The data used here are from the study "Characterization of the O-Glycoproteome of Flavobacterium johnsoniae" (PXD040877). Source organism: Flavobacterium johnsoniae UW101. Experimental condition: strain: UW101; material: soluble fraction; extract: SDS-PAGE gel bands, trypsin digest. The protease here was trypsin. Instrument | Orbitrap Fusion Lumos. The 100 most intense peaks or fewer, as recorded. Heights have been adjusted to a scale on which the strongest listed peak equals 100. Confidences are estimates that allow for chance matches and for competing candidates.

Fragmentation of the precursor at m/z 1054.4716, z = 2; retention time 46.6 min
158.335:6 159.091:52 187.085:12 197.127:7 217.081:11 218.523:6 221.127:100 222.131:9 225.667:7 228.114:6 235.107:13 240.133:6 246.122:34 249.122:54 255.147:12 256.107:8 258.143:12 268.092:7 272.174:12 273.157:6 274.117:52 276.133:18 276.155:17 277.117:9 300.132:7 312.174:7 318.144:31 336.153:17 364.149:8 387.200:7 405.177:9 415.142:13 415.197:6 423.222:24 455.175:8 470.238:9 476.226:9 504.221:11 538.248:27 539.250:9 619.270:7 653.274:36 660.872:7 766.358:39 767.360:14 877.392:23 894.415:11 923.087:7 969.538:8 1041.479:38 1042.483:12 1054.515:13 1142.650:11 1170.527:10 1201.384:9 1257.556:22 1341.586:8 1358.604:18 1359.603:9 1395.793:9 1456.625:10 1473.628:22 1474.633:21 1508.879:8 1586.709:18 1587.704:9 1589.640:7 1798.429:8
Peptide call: TFSWLDTSEFQLDDFEK
P(correct): 99%
Mods: none
Mass error: -6.4 ppm
Explained intensity: 78%
Cleavages seen: 14 of 16
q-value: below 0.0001
Source protein: GCN5-related N-acetyltransferase (Fjoh_4688, A5FAT6)
Stretches of unproven order: T1-F2, E16-K17
Matched peaks: 159.091 (W immonium), 217.081 (DT internal), 221.127 (a2), 222.131 (a2 13C), 235.107 (FS internal), 246.122 (SW-CO internal), 249.122 (b2), 256.107 (SW-H2O internal), 258.143 (y2-H2O), 274.117 (SW internal), 276.133 (FQ internal), 276.155 (y2), 277.117 (EF internal), 318.144 (b3-H2O), 336.153 (b3), 364.149 (SEF internal), 387.200 (SWL internal), 405.177 (EFQ internal), 415.197 (WLD internal), 423.222 (y3), 504.221 (b4-H2O), 538.248 (y4), 539.250 (y4 13C), 653.274 (y5), 766.358 (y6), 767.360 (y6 13C), 877.392 (y7-NH3), 894.415 (y7), 1041.479 (y8), 1042.483 (y8 13C), 1170.527 (y9), 1257.556 (y10), 1341.586 (y11-NH3), 1358.604 (y11), 1359.603 (y11 13C), 1473.628 (y12), 1474.633 (y12 13C), 1586.709 (y13), 1587.704 (y13 13C)